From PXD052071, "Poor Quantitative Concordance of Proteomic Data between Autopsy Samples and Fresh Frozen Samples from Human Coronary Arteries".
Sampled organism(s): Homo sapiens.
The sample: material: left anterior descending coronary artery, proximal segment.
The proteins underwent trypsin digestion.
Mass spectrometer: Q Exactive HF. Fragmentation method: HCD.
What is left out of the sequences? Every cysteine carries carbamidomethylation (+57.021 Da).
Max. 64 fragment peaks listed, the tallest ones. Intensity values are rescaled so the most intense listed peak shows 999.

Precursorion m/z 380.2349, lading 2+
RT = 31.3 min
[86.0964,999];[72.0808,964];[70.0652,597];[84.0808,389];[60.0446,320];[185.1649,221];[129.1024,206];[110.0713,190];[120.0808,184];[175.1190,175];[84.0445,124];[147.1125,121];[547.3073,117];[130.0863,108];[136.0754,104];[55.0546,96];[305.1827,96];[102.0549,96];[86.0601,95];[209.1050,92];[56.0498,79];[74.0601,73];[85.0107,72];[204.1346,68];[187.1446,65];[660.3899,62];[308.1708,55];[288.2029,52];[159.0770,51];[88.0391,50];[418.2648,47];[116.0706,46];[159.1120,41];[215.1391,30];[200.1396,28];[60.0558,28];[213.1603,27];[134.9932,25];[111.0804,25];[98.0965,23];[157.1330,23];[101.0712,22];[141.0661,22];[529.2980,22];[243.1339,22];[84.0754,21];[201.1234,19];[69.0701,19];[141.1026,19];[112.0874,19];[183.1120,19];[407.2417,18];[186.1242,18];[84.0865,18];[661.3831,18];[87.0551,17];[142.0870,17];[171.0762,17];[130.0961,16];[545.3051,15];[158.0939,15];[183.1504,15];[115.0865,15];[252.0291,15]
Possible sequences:
1. VLELTGK (confidence 99%)
Molecular formula: C34H62N8O11 | Theoretical neutral mass: 758.4538 Da | Precursor mass error: +1.9 ppm | Intensity explained: 59% | Taxon: Homo sapiens | Neutral mass: 758.455 Da
Assignments:
86.0964	imm L/I
72.0808	imm V
84.0808	imm K-NH3
185.1649	a2
129.1024	y1-H2O
84.0445	imm E-H2O
147.1125	y1
547.3073	y5
130.0863	y1-NH3
305.1827	y3
102.0549	imm E
74.0601	imm T
204.1346	y2
187.1446	int(LT-CO)
660.3899	y6
159.0770	int(TG)
418.2648	y4
215.1391	int(LT)
213.1603	b2
141.0661	int(TG-H2O)
529.2980	y5-H2O
243.1339	int(LE)
201.1234	y4-NH3++
186.1242	y2-H2O